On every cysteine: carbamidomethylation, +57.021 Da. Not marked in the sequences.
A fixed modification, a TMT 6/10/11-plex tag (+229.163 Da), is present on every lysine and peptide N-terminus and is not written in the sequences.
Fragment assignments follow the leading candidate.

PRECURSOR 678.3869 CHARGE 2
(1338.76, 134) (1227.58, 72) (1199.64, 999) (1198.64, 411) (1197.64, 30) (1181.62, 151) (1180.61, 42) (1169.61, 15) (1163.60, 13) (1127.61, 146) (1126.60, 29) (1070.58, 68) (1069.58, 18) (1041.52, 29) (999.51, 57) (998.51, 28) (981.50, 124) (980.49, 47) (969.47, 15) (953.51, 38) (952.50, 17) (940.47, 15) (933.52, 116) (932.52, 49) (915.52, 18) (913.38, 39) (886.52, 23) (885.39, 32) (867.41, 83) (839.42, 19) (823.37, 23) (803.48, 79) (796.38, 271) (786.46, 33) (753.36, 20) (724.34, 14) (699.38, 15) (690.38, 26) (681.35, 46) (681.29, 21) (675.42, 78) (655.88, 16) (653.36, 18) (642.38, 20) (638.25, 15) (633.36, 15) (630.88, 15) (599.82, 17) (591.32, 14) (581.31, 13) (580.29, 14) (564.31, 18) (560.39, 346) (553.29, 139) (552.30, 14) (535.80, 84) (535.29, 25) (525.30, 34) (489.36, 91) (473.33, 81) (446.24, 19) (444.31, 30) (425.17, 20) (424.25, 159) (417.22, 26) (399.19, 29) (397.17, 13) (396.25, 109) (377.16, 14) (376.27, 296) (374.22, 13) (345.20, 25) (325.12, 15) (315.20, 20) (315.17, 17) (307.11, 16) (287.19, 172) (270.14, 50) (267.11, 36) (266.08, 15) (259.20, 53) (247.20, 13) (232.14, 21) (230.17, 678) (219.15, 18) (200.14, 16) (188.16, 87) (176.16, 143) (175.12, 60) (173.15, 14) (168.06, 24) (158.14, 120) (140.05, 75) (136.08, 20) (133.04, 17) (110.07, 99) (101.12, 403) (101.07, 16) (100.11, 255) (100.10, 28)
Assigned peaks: 376.27 [y1]; 489.36 [y2]; 560.39 [y3]; 675.42 [y4]; 803.48 [y5]; 932.52 [y6]; 1069.58 [y7]; 535.29 [y7²⁺]; 287.19 [b1]; 424.25 [b2]; 553.29 [b3]; 681.35 [b4]; 796.38 [b5]; 867.41 [b6]; 980.49 [b7]; 786.46 [y5-NH3]; 259.20 [a1]; 396.25 [a2]; 525.30 [a3]; 653.36 [a4]; 839.42 [a6]; 952.50 [a7]; 101.07 [Q immonium]; 110.07 [H immonium]; 230.17 [whole tag]
Best candidate: GHEQDALK (confidence 99%)
Mods: only the fixed ones; Chemical formula: C53[13C]8H100N14[15N]2O18; Monoisotopic mass: 1354.7611 Da; Precursor error: -1.3 ppm; Backbone bonds with an ion: 7 of 7; From protein: 26S proteasome non-ATPase regulatory subunit 1 (NEMVEDRAFT_v1g193603, A7SUA4)

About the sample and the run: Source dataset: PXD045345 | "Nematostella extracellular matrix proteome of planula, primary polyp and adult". The sample is from Nematostella vectensis. Sample details: material: decellularized mesoglea (extracellular matrix). The proteins underwent trypsin digestion. Instrument: Q Exactive.